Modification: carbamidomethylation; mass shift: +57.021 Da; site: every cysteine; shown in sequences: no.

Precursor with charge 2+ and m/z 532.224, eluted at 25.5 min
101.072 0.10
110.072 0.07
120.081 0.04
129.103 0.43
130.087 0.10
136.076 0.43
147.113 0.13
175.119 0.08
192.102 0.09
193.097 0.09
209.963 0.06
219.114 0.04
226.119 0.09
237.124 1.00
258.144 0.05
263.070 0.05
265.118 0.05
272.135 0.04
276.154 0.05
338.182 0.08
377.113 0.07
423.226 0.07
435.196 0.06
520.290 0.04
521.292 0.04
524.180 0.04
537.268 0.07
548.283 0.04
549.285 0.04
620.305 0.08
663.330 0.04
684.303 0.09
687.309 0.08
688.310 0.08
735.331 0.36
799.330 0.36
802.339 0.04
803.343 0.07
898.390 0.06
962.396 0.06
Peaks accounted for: y1 +K = 147.113, y2 +E = 276.154, y3 +F = 423.226, y4 +N = 537.268, y5 +M(+15.99) = 684.303, y6 +D = 799.330, y7 +Y = 962.396, b2 +TY = 265.118, y1-H2O = 129.103, y1-NH3 = 130.087, y2-H2O = 258.144, y5-CH4SO = 620.305, y6-CH4SO = 735.331, y7-CH4SO = 898.390, a2 = 237.124, int(DM(+15.99)) = 263.070, int(DM(+15.99)N) = 377.113, int(DM(+15.99)NF) = 524.180, Imm-F = 120.081, Imm-Y = 136.076
Shortlist:
* TYDM(+15.99)NFEK (prob. 99%)
Modifications: oxidation on M4 | Formula: C46H66N10O17S | Calculated mass: 1062.4328 Da | Intensity explained: 74% | Bond coverage: 7 of 7 | Source protein: Aminotransferase (aspB, Q18BK6) | Species: Clostridioides difficile | Observed mass: 1062.433 Da

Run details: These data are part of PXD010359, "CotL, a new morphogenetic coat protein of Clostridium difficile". Sample from Clostridioides difficile 630. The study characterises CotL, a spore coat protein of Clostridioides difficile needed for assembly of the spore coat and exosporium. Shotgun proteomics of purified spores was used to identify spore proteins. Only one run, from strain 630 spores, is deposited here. Enzyme used for proteolysis: trypsin. Fragmentation by HCD; spectra measured on Q Exactive HF.